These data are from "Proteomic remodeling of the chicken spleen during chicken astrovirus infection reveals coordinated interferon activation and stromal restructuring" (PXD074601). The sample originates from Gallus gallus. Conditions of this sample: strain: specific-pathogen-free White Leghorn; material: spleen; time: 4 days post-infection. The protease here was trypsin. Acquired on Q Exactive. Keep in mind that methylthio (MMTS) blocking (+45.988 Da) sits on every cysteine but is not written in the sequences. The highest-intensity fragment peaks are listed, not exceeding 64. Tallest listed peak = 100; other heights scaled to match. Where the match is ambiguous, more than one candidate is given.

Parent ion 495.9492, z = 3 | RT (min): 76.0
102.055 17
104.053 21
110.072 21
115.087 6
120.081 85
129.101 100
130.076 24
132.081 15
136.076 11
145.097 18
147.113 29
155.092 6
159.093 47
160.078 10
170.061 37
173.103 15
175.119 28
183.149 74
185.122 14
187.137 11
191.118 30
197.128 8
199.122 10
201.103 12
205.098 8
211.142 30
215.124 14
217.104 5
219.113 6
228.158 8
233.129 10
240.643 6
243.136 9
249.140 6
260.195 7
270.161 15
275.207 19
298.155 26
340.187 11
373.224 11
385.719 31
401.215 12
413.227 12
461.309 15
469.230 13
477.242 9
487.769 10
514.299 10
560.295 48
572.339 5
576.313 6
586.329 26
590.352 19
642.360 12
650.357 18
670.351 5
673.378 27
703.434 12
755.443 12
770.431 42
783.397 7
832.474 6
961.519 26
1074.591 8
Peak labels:
  147.113 y1 +K
  275.207 y2 +K
  461.309 y4 +SV
  590.352 y5 +E
  703.434 y6 +L
  832.474 y7 +E
  961.519 y8 +E
  1074.591 y9 +I
  586.329 y10++ +P
  783.397 b6
  129.101 y1-H2O
  572.339 y5-H2O
  298.155 b2-NH3
  102.055 E immonium
  159.093 W immonium
Candidates, best first:
#1 WKPIEELESVKK | 99%
Molecular formula: C69H112N16O20 | Explained intensity: 29% | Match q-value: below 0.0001 | Protein's organism: Gallus gallus